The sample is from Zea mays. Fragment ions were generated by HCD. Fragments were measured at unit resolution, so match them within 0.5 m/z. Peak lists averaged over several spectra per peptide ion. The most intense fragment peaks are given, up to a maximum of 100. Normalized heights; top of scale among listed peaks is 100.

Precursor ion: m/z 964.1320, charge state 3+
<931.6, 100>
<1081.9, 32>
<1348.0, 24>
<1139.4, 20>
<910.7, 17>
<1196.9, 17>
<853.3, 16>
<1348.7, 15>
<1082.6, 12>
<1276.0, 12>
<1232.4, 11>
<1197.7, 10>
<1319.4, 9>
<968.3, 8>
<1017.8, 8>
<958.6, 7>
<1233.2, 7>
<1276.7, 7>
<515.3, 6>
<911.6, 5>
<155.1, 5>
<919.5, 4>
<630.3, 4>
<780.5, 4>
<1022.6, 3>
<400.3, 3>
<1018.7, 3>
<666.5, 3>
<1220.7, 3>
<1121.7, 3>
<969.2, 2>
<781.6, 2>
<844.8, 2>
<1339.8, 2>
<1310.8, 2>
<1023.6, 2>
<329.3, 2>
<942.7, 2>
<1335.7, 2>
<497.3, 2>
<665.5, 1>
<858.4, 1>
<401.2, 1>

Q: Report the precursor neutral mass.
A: 2889.374 Da [(m/z − 1.00728) × 3].

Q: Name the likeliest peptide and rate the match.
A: VPGSSADDGAVDDNVRDVVLENFSVSAR
Est. probability: 0.99

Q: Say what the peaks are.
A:
a5	400.3
y6	666.5
y7	780.5
y7 isotope	781.6
y15(2+)	853.3
y16(2+)	910.7
y27(3+)	931.6
y17(2+)	968.3
y18(2+)	1017.8
y9	1022.6
y9 isotope	1023.6
y20(2+)	1081.9
y10	1121.7
y21(2+)	1139.4
y22(2+)	1196.9
y11	1220.7
y23(2+)	1232.4
y24(2+)	1276.0
y25(2+)	1319.4
y12	1335.7
y26(2+)	1348.0

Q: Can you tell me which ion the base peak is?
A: Peak at m/z 931.6, assigned y27(3+): the last 27 residues (PGSSADDGAVDDNVRDVVLENFSVSAR), charge 3+.

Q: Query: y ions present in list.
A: y6, y7, y9, y10, y11, y12, y15, y16, y17, y18, y20, y21, y22, y23, y24, y25, y26 and y27.